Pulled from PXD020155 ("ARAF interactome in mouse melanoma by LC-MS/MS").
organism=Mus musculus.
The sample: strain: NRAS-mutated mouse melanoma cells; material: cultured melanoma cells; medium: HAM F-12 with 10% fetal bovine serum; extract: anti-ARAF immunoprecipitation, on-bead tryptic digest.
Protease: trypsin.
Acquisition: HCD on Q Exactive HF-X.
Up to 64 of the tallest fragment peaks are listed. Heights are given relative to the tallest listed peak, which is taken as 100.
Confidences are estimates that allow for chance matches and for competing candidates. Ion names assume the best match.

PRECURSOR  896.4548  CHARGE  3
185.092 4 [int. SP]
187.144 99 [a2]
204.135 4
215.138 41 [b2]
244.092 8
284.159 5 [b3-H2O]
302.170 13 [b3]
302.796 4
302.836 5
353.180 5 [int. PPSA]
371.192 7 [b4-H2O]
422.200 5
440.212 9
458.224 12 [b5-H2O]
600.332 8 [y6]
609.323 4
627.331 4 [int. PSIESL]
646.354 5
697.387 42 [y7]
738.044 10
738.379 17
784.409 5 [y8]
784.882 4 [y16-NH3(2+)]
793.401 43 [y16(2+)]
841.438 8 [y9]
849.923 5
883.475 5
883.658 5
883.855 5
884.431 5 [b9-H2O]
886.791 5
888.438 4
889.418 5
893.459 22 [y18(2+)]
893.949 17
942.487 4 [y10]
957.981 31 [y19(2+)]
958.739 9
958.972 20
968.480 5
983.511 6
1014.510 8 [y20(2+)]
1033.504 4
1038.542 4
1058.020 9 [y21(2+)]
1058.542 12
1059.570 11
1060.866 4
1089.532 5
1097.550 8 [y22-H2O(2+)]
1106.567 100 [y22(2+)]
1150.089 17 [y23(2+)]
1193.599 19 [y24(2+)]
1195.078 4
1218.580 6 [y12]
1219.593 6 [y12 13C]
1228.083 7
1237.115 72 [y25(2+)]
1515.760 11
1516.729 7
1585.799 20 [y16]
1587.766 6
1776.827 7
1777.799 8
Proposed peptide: TISSSPSIESLPGGREFTGSPPPSATK 99%
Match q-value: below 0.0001; Protein: TBC1 domain family member 5 (Tbc1d5, Q80XQ2); Protein's organism: Mus musculus; Measured neutral mass: 2686.343 Da